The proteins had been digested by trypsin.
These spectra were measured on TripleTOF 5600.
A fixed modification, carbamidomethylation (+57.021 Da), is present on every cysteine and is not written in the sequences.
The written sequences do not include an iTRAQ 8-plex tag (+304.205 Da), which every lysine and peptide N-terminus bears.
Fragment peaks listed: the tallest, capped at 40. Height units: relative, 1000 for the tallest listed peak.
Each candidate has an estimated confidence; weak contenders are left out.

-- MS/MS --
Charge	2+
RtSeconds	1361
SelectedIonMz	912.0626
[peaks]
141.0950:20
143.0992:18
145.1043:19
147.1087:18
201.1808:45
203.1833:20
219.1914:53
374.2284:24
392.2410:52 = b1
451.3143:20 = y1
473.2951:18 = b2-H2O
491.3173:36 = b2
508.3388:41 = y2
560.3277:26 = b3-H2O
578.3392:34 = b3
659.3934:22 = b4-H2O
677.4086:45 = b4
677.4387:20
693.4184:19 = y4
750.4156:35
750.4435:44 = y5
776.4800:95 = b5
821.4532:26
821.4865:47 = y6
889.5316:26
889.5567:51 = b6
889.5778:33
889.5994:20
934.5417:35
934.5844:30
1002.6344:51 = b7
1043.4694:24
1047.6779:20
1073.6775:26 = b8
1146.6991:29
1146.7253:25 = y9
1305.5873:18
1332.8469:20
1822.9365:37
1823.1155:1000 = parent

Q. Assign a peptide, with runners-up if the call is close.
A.
1. SVSVVLLAGGQGK, probability 99%

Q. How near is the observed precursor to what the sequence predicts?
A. The calculated m/z comes out at 912.0642, for an error of -1.7 ppm.

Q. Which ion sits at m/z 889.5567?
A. It is b6 at m/z 889.5567: the first 6 residues (SVSVVL), charge 1+.